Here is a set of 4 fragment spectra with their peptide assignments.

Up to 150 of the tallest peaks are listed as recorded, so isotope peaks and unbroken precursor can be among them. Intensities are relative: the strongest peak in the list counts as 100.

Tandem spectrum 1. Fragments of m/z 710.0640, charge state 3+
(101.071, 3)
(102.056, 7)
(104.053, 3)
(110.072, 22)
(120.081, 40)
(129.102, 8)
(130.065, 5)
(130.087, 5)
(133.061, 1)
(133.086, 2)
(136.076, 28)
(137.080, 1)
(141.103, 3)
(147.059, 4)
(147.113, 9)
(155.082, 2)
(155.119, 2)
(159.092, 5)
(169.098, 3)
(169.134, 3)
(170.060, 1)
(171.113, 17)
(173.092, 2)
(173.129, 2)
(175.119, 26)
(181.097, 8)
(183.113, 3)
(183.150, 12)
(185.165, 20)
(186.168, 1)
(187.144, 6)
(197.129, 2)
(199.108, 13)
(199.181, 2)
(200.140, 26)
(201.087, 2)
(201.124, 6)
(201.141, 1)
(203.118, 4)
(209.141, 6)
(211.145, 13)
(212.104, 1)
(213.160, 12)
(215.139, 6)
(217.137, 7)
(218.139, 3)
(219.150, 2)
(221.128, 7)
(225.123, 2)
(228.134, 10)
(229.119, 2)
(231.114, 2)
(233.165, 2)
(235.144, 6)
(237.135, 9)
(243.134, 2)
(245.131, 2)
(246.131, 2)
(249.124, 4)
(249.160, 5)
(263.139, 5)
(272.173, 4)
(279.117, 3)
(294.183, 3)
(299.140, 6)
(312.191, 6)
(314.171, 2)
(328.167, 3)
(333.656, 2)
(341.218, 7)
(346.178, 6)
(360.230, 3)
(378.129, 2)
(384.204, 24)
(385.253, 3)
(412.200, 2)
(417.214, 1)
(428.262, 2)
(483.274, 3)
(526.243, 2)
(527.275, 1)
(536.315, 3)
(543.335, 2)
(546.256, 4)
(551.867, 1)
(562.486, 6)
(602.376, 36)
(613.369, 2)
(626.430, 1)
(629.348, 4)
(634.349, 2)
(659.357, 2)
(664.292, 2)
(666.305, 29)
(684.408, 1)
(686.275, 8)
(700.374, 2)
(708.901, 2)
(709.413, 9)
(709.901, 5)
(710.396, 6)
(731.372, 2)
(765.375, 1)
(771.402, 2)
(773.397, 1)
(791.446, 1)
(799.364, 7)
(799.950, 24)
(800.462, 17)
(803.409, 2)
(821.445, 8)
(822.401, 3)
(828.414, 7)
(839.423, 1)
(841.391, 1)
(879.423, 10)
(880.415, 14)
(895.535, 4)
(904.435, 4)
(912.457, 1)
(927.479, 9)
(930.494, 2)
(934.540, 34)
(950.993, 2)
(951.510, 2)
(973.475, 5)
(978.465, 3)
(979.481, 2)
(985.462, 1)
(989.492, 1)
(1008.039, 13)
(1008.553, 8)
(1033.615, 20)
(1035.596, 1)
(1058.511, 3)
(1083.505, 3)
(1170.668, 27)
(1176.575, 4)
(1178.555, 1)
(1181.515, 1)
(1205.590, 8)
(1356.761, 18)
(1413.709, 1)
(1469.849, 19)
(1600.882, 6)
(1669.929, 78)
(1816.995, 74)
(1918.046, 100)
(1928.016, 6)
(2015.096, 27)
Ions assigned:
- E immonium, 102.056
- F immonium, 120.081
- int PT-CO, 171.113
- int AE-CO, 173.092
- y1, 175.119
- int PT-H2O, 181.097
- a2, 183.150
- int IV-CO, 185.165
- int IV-CO isotope, 186.168
- int TL-CO, 187.144
- int TL-H2O, 197.129
- int PT, 199.108
- int NI-CO, 200.140
- int AE, 201.087
- int NI-CO isotope, 201.141
- b2, 211.145
- int IV, 213.160
- int TL, 215.139
- int TF-CO, 221.128
- int EI-H2O, 225.123
- int NI, 228.134
- int TF-H2O, 231.114
- int EI, 243.134
- int TF, 249.124
- b3-H2O, 294.183
- b3, 312.191
- int AEI, 314.171
- int PTF-H2O, 328.167
- int PTF, 346.178
- int PTFA, 417.214
- int GTLR, 428.262
- int PTFAE, 546.256
- y5, 602.376
- y11++, 629.348
- y6-NH3, 700.374
- y14++, 799.950
- y12, 1356.761
- y13, 1469.849
- y15, 1669.929
- y16, 1816.995
- y17, 1918.046
- y18, 2015.096
Peptide: LPTFAEIVNIELADGTLRR, probability 99%
Theoretical neutral mass: 2127.1688 Da
Precursor mass error: +0.6 ppm
Protein match: Vacuolar proton pump subunit B (Tb11.01.3560, Q383B1)
Order not fixed by the main ion series: N9-D14, G15-R18

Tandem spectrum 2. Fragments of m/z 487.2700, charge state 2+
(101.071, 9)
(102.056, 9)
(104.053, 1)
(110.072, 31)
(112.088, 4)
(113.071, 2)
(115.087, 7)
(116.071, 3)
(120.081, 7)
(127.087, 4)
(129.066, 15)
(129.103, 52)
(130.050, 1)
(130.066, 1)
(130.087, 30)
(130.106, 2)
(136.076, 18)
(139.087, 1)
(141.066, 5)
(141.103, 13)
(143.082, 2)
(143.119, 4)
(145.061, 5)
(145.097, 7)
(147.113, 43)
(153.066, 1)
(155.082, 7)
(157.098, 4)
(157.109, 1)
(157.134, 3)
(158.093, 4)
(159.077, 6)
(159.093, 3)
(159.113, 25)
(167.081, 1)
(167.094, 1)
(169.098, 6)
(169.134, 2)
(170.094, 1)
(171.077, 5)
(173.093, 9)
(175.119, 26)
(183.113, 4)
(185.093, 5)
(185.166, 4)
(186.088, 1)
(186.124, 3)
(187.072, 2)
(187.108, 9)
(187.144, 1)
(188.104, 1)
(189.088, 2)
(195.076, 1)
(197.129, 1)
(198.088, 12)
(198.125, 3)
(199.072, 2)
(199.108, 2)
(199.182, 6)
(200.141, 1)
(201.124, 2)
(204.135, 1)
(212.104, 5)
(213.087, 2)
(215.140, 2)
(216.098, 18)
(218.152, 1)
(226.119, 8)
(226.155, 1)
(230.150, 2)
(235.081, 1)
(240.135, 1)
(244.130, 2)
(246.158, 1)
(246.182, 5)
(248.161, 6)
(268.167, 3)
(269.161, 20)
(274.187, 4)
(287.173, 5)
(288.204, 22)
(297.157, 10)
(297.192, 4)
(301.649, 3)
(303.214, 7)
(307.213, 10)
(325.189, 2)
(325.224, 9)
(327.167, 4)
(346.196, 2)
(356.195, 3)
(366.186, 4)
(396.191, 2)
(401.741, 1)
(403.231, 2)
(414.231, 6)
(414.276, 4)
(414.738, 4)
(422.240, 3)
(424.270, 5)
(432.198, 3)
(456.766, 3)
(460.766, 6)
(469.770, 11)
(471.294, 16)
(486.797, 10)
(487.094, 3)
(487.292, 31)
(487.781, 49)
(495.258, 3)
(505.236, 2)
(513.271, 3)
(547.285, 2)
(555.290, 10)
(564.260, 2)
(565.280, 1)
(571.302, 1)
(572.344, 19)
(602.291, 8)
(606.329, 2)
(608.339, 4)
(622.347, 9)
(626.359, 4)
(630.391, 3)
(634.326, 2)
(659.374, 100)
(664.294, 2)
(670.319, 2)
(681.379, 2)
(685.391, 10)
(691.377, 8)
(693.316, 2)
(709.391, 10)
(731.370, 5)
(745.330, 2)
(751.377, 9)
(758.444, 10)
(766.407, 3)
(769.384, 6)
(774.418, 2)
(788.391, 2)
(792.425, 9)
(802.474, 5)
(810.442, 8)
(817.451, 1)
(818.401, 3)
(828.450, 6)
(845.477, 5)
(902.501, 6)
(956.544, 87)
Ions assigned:
- a2, 101.071
- b2, 129.066
- y1-H2O, 129.103
- y1-NH3, 130.087
- y1, 147.113
- a3, 188.104
- b3-H2O, 198.088
- b3, 216.098
- int GPA, 226.119
- int GSV, 244.130
- y2, 246.182
- int PAV, 268.167
- b4-H2O, 297.157
- int GPAV, 325.189
- int TGPA, 327.167
- y9-H2O++, 414.231
- y4, 414.276
- y5, 471.294
- y6, 572.344
- y7, 659.374
- y8, 758.444
- y9-NH3, 828.450
- y9, 845.477
- y10, 902.501
Peptide: AGSVSTGPAVK, probability 99%
Theoretical neutral mass: 972.5240 Da
Precursor mass error: +1.5 ppm
Protein match: Uncharacterized protein (TB927.1.670, Q4GZG0)
Order not fixed by the main ion series: P8-A9

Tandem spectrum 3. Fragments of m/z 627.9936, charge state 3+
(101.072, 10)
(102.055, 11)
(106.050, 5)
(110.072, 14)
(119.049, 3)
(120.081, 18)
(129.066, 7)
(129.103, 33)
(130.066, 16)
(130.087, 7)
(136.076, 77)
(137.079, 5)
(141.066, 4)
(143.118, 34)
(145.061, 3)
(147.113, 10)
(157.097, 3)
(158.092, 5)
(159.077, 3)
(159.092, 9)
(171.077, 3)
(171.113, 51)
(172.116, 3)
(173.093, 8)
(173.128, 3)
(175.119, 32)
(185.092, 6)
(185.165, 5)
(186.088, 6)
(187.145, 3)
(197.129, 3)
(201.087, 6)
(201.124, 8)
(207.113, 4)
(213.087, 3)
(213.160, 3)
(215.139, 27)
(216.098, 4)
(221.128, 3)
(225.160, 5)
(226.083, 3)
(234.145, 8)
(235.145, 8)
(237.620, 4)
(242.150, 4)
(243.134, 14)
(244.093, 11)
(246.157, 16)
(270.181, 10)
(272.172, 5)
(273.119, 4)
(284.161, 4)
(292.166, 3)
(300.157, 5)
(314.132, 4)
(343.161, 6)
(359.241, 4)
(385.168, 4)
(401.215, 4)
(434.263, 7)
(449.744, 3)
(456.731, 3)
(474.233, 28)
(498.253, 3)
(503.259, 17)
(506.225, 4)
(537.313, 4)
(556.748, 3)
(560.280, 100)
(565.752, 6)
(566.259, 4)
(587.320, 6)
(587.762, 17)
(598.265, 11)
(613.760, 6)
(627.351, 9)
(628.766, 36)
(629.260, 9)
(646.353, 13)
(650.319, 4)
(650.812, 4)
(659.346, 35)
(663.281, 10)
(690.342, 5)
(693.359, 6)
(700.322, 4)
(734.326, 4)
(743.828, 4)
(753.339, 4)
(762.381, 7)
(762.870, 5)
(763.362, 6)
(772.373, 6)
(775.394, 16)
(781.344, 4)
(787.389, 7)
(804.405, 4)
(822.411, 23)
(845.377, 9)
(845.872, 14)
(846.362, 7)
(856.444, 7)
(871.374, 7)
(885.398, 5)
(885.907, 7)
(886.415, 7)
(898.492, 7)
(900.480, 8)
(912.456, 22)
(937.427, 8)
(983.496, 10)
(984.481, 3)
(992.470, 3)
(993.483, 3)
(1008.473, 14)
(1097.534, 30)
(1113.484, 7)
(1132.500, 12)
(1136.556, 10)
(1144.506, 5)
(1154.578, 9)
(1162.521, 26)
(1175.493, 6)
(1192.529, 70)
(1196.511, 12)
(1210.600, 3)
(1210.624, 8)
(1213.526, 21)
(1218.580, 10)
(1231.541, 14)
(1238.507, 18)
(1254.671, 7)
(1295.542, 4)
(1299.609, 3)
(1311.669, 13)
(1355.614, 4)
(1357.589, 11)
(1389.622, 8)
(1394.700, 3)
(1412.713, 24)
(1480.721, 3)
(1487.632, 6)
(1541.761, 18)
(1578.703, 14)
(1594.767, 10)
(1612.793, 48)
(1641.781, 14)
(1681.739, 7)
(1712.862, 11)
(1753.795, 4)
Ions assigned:
- E immonium, 102.055
- H immonium, 110.072
- a2, 143.118
- y1-NH3, 158.092
- b2, 171.113
- b2 isotope, 172.116
- y1, 175.119
- int AVA, 242.150
- y2, 246.157
- b3, 270.181
- int VAE, 300.157
- y3, 359.241
- y8++, 456.731
- y6, 646.353
- b15++, 762.381
- y14-NH3++, 762.870
- y7, 775.394
- y16++, 856.444
- y8, 912.456
- y9, 983.496
- y10, 1097.534
- y11, 1210.624
- y12, 1311.669
- b14, 1394.700
- y13, 1412.713
- y14, 1541.761
- y15-H2O, 1594.767
- y15, 1612.793
Peptide: VAVAETTLNAHESAELAR, probability 99%
Theoretical neutral mass: 1880.9592 Da
Precursor mass error: -0.1 ppm
Protein match: Clathrin heavy chain (Tb10.70.0830, Q38B01)
Order not fixed by the main ion series: V1-A2, S13-A14

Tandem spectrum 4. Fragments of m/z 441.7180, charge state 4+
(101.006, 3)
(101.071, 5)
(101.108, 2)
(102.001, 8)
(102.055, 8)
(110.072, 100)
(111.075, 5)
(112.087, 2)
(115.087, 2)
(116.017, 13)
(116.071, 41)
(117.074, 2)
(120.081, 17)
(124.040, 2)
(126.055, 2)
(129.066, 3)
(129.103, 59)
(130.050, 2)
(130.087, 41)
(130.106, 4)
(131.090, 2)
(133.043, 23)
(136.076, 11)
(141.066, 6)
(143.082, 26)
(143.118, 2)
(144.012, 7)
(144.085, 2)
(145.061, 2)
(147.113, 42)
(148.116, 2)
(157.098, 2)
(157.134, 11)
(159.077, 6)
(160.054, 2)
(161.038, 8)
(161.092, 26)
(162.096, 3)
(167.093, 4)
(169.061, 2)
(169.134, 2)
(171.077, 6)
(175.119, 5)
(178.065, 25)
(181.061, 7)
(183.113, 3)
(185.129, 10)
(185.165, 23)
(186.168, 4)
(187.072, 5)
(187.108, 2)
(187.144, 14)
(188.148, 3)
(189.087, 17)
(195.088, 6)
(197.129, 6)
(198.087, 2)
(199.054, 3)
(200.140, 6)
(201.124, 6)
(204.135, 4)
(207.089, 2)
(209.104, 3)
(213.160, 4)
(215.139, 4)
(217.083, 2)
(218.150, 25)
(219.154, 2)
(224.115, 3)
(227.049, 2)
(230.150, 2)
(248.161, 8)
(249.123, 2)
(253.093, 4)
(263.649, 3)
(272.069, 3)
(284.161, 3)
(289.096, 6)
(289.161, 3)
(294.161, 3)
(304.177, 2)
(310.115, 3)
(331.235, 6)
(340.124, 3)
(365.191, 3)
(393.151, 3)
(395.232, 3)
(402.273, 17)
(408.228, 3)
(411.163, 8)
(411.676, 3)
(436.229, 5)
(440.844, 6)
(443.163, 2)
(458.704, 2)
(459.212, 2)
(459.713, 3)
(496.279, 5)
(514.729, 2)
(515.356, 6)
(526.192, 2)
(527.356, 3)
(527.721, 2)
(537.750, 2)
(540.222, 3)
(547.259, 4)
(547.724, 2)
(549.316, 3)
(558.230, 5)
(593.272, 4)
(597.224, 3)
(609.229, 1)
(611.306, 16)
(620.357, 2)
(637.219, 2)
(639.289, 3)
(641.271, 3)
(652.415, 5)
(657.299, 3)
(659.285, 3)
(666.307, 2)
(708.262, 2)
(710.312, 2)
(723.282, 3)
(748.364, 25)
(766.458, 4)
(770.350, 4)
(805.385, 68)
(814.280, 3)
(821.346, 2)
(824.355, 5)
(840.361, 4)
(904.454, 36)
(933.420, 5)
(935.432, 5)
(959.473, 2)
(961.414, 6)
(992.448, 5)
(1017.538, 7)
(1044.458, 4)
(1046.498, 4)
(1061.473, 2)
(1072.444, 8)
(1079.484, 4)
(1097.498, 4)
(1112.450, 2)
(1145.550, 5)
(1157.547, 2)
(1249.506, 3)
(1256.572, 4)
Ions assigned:
- Q immonium, 101.071
- K immonium, 101.108
- E immonium, 102.055
- H immonium, 110.072
- H immonium isotope, 111.075
- y1-H2O, 129.103
- y1-NH3, 130.087
- y1-H2O isotope, 130.106
- y1-NH3 isotope, 131.090
- a1, 133.043
- y1, 147.113
- y1 isotope, 148.116
- y2-H2O, 200.140
- y2-NH3, 201.124
- y2, 218.150
- y2 isotope, 219.154
- b2-NH3, 272.069
- b2, 289.096
- y3, 331.235
- int SDH, 340.124
- int INH, 365.191
- y4, 402.273
- int SDHA, 411.163
- int HAIN, 436.229
- y5, 515.356
- b10-H2O++, 547.724
- y6, 652.415
- y7, 766.458
- b7, 814.280
- b10, 1112.450
- b11, 1249.506
Peptide: C[Carbamidomethyl]QGESDHAINHLAIAK, probability 99%
Theoretical neutral mass: 1762.8421 Da
Precursor mass error: +0.5 ppm
Order not fixed by the main ion series: C1-Q2, G3-H7, A8-I9

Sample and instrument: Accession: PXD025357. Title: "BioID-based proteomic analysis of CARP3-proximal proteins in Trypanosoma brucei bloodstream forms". The sample was prepared from Trypanosoma brucei. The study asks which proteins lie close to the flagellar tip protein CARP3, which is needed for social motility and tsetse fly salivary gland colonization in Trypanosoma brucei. The proteins had been digested by trypsin. These spectra were measured on Q Exactive. Note that fragments of known charge are reported as if singly charged.